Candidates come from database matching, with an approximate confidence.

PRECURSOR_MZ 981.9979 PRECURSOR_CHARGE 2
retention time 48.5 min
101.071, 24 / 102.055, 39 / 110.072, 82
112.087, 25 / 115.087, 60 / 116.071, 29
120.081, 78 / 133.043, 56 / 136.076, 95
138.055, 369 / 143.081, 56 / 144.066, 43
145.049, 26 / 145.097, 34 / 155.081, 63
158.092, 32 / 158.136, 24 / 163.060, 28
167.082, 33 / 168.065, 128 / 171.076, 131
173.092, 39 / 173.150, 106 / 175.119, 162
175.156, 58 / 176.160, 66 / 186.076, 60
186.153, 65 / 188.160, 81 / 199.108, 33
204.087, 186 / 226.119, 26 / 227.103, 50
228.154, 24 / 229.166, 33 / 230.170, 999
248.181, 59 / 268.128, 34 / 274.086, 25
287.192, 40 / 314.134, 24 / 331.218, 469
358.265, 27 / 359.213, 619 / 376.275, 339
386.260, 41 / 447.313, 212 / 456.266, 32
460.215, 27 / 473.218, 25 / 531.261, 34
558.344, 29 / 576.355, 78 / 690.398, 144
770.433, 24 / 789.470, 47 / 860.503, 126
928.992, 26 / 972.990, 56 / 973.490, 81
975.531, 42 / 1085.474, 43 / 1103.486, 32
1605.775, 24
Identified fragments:
y1 +K(tmt)	376.275
y2 +A	447.313
y3 +E	576.355
y4 +N	690.398
y5 +V	789.470
y6 +A	860.503
y7 +D	975.531
b1 +(tmt)-E	359.213
b8	1103.486
y1-H2O	358.265
y3-H2O	558.344
b8-H2O	1085.474
a1	331.218
precursor-H2O++	972.990
precursor-NH3++	973.490
imm E	102.055
imm C(cam)	133.043
intact tag	230.170
Interpretation: (tmt)-EP(ox)C(cam)GGLEDAVNEAK(tmt)
Match confidence: 35%
Lower-ranked matches: something unlisted [65%]
Measured neutral mass: 1961.981 Da

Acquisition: Sample: Homo sapiens. Experimental condition: run type: fraction series; material: corneal stroma tissue (surgical lenticule); clinical group: myopia; tmt channels: low myopia (3 pools) and high myopia (3 pools); fraction: fraction 2. Digestion of the proteins employed trypsin. Acquisition details: instrument Q Exactive, fragmentation HCD.